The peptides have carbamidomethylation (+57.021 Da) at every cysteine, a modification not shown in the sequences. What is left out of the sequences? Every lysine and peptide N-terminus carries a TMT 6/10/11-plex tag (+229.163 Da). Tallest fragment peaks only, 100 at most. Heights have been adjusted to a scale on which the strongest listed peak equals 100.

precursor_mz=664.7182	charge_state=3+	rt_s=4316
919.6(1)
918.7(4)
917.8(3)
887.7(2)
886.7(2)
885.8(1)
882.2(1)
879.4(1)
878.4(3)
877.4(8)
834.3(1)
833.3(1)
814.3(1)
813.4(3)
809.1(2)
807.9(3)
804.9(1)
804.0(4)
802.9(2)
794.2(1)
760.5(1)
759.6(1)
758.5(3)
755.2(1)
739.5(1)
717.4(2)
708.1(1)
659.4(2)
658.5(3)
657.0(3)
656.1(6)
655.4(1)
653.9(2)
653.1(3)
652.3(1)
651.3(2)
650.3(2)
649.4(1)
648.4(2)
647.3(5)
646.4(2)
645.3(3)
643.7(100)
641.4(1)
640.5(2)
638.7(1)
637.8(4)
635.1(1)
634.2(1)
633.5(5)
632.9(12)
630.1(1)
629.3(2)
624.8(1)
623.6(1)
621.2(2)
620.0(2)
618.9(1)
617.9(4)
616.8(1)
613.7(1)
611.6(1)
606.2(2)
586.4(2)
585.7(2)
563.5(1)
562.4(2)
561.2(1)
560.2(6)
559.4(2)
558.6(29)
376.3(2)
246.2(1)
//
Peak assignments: 758.5 = y5, 558.6 = y6^2 +K, 877.4 = b6, 617.9 = b7^2 +K, 560.2 = b3-H2O, 647.3 = b4-H2O, 561.2 = b3-H2O+i, 648.4 = b4-H2O+i, 759.6 = y5+i, 878.4 = b6+i
Assignment: SNM[+15.9949]SPDKPVSVK (very likely)
Modifications: oxidation on M3
Matched intensity: 22%
Bond coverage: 2 of 11
Observed mass: 1991.133 Da

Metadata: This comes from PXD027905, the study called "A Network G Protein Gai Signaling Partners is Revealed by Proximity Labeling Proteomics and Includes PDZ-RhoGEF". The sample under study is from Homo sapiens. Protein cleavage by trypsin. Instrument: Orbitrap Fusion, CID. The fragment scans are low resolution (about ±0.5 m/z).